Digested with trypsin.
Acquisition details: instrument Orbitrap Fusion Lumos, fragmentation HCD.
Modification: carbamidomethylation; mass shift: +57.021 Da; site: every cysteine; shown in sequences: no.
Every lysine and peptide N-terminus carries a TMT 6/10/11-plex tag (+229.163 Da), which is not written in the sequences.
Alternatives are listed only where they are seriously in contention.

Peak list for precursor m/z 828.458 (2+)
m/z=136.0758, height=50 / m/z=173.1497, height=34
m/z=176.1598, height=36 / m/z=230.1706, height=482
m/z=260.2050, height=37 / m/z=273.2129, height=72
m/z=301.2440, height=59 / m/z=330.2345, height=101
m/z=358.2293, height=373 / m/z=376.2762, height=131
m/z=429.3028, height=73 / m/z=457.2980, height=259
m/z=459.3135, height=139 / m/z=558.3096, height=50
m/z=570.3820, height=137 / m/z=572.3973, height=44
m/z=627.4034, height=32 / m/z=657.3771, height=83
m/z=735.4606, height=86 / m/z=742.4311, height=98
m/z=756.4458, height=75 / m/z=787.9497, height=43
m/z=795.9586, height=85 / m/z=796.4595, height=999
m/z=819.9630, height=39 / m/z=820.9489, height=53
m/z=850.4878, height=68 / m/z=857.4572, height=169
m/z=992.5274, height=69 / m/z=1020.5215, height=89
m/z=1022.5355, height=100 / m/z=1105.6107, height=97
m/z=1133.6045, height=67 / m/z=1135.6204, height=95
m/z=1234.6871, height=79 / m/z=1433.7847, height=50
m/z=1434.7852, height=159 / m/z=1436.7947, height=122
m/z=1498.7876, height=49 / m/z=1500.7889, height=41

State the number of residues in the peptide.
10 residues in total.

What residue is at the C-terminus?
That is lysine (K).

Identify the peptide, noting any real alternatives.
QVLGN[Deamidated]DYIM[Oxidation]K (prob. 99%)

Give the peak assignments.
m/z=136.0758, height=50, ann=immonium Y / m/z=173.1497, height=34, ann=none
m/z=176.1598, height=36, ann=none / m/z=230.1706, height=482, ann=tag ion
m/z=260.2050, height=37, ann=none / m/z=273.2129, height=72, ann=none
m/z=301.2440, height=59, ann=none / m/z=330.2345, height=101, ann=a1
m/z=358.2293, height=373, ann=b1 / m/z=376.2762, height=131, ann=y1
m/z=429.3028, height=73, ann=a2 / m/z=457.2980, height=259, ann=b2
m/z=459.3135, height=139, ann=y2-CH4SO / m/z=558.3096, height=50, ann=none
m/z=570.3820, height=137, ann=b3 / m/z=572.3973, height=44, ann=y3-CH4SO
m/z=627.4034, height=32, ann=b4 / m/z=657.3771, height=83, ann=none
m/z=735.4606, height=86, ann=y4-CH4SO / m/z=742.4311, height=98, ann=b5
m/z=756.4458, height=75, ann=none / m/z=787.9497, height=43, ann=none
m/z=795.9586, height=85, ann=none / m/z=796.4595, height=999, ann=precursor-CH4SO 2+
m/z=819.9630, height=39, ann=none / m/z=820.9489, height=53, ann=none
m/z=850.4878, height=68, ann=y5-CH4SO / m/z=857.4572, height=169, ann=b6
m/z=992.5274, height=69, ann=a7 / m/z=1020.5215, height=89, ann=b7
m/z=1022.5355, height=100, ann=y7-CH4SO / m/z=1105.6107, height=97, ann=a8
m/z=1133.6045, height=67, ann=b8 / m/z=1135.6204, height=95, ann=y8-CH4SO
m/z=1234.6871, height=79, ann=y9-CH4SO / m/z=1433.7847, height=50, ann=none
m/z=1434.7852, height=159, ann=none / m/z=1436.7947, height=122, ann=none
m/z=1498.7876, height=49, ann=none / m/z=1500.7889, height=41, ann=none